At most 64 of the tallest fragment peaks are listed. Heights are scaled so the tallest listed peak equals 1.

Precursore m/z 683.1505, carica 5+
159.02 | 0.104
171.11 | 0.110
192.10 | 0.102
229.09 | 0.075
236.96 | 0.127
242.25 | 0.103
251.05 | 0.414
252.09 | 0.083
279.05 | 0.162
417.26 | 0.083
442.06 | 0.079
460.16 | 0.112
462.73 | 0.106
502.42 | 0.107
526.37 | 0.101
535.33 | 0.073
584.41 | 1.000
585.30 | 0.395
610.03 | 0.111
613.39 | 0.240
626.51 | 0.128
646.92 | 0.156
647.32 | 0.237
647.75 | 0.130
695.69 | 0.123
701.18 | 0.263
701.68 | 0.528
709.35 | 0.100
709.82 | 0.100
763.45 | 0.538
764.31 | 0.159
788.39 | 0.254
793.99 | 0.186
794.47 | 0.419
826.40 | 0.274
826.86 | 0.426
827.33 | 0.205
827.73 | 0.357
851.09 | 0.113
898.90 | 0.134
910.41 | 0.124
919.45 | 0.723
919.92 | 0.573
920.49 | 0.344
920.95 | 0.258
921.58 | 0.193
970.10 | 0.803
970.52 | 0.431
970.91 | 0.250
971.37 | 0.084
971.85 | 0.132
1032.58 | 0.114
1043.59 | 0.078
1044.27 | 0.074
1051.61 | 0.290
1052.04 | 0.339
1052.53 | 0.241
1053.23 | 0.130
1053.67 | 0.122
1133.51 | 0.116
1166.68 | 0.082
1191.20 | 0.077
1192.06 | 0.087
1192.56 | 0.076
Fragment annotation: [(584.41, "y_5"), (1166.68, "y_10"), (919.92, "y_16^2"), (970.52, "y_17^2 +T"), (1052.04, "y_18^2 +Y"), (701.68, "y_18^3"), (1133.51, "y_19^2 +Y"), (794.47, "y_20^3 +N"), (851.09, "y_22^3 +GL"), (242.25, "b_2 +LK"), (251.05, "b_5^2 +AST"), (763.45, "b_7 +DF"), (919.45, "b_9 +VG"), (1032.58, "b_10 +L"), (585.30, "y_5+i"), (764.31, "b_7+i")]
Leading candidate: LKASTDFVGLNYYTSVFSN(+0.98)HLEKPDPSKPR [0.90]
Mods: deamidation on N19 | Elemental formula: C155H235N39O48 | Calculated mass: 3410.7147 Da | Precursor mass error: +0.4 ppm | Explained intensity: 42% | Bond coverage: 12 of 29

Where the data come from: Organism: Arabidopsis thaliana. Recorded for this sample: material: seedlings (2-week-old); extract: anti-GFP immunoprecipitate. Protease for the digest: trypsin. What were the spectra measured on? Orbitrap Fusion. Fragments were measured at unit resolution, so match them within 0.5 m/z.